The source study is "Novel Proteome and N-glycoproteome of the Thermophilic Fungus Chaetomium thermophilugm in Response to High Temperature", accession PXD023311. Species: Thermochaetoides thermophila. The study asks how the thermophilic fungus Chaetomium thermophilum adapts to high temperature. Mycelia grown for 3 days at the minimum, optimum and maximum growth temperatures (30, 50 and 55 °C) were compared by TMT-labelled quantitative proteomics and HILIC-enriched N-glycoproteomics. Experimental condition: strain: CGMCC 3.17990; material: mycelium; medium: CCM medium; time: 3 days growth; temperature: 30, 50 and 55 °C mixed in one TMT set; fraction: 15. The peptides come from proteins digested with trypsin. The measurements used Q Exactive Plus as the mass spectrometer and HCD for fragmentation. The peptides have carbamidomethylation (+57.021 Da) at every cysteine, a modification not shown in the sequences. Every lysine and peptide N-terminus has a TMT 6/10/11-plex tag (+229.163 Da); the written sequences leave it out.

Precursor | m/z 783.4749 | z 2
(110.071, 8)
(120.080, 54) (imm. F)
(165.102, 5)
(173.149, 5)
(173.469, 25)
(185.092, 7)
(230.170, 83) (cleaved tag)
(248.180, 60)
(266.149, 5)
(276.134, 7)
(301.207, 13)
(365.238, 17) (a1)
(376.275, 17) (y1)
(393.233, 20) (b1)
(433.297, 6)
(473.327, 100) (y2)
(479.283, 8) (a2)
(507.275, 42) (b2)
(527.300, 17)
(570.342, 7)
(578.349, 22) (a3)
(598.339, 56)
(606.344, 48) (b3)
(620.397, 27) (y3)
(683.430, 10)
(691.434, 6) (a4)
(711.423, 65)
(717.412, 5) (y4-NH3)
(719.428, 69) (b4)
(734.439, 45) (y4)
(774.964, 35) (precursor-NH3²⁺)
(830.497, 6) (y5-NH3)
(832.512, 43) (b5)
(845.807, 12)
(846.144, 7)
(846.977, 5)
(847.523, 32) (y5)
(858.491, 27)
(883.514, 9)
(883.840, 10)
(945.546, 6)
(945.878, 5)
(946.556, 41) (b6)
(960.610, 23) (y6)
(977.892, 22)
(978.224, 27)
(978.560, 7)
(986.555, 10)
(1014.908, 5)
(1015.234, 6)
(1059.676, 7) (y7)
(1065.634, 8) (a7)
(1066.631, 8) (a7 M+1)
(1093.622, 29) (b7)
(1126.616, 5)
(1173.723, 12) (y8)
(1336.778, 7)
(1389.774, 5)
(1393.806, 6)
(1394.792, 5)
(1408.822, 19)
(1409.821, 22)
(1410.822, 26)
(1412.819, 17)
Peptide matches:
1. YNVLINFPK, probability 0.99
Monoisotopic mass: 1564.9383 Da; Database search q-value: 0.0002; Stretches of unproven order: none